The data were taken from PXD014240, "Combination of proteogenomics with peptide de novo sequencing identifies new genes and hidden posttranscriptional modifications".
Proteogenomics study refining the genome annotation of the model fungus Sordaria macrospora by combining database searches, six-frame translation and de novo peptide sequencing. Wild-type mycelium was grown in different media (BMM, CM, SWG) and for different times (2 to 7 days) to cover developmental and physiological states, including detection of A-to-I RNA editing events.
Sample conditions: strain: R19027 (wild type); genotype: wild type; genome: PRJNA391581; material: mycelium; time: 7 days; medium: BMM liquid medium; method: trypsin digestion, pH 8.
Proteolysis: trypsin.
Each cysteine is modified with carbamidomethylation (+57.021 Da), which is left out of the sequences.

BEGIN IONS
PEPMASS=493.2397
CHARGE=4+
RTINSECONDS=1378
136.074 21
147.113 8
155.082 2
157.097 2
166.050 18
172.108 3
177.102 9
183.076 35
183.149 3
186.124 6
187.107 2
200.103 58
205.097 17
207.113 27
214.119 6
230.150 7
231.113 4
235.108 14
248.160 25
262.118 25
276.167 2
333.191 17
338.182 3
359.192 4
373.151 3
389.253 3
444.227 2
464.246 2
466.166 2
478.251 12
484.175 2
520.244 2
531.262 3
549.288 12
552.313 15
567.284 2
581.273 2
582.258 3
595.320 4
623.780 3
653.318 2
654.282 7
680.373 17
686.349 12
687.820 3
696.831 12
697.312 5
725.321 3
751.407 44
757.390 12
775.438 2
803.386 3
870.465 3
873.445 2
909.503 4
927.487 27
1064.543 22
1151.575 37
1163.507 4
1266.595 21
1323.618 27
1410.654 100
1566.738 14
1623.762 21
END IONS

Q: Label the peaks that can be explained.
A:
y(14)	1410.654
b(2)	200.103
y(11)	1151.575
b(2)-NH3	183.076
y(13)	1323.618
y(9)	927.487
int FGG	262.118
y(2)	248.160
y(10)	1064.543
y(12)	1266.595
y(17)	1623.762
int FG	205.097
y(16)	1566.738
y(5)	549.288
y(7)	757.390
y(14)-H2O++	696.831
y(4)	478.251
y(6)	686.349
int FG-CO	177.102
y(1)	147.113
y(2)-H2O	230.150
int GGV	214.119
y(14)-NH3++	697.312
y(4)-NH3++	231.113
y(3)-H2O	359.192
y(8)	870.465
y(17)-H2O++	803.386
a(2)	172.108
y(11)-H2O++	567.284
int VS	187.107
int GV	157.097
y(13)-H2O++	653.318
y(9)++	464.246

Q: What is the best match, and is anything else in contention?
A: AQFGGVSGN(deam)SHGLAHATETK
Probability: 0.95
Alternatives: nothing close